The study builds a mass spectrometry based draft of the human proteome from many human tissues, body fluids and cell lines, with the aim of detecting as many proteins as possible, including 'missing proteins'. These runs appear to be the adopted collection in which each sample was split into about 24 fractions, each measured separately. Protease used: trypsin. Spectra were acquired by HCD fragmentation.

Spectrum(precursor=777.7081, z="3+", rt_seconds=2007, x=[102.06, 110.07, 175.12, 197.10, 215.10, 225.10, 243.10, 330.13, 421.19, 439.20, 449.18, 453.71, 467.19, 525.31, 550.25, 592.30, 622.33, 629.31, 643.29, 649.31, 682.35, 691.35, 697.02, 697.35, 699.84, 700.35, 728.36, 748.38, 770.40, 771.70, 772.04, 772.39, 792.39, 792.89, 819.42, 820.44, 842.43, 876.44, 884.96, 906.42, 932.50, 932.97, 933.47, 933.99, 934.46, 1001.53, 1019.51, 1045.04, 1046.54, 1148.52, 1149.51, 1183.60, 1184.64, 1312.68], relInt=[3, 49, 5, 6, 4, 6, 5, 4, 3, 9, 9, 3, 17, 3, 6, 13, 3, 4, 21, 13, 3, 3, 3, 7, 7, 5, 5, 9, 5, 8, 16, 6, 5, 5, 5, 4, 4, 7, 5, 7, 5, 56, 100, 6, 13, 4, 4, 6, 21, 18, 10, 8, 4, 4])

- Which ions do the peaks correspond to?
  immonium E at 102.06, immonium H at 110.07, y1 at 175.12, int. SH-CO at 197.10, a2 at 215.10, int. SH at 225.10, b2 at 243.10, b3 at 330.13, a4 at 439.20, b4-H2O at 449.18, b8 2+ at 453.71, b4 at 467.19, y4 at 550.25, y10 2+ at 592.30, b11 2+ at 643.29, y5 at 649.31, int. PEVNIE at 682.35, b12 2+ at 699.84, y6 at 748.38, y13 2+ at 770.40, prec-H2O 3+ at 771.70, prec-NH3 3+ at 772.04, b14 2+ at 792.39, b14 2+ 13C at 792.89, y7 at 876.44, y16 2+ at 932.97, y8 at 933.47, y9 at 1046.54, b10 at 1148.52, y10 at 1183.60

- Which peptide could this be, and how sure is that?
  (ac)-AESHPEVNIEHLGQVVQC(cam)SR, 0.99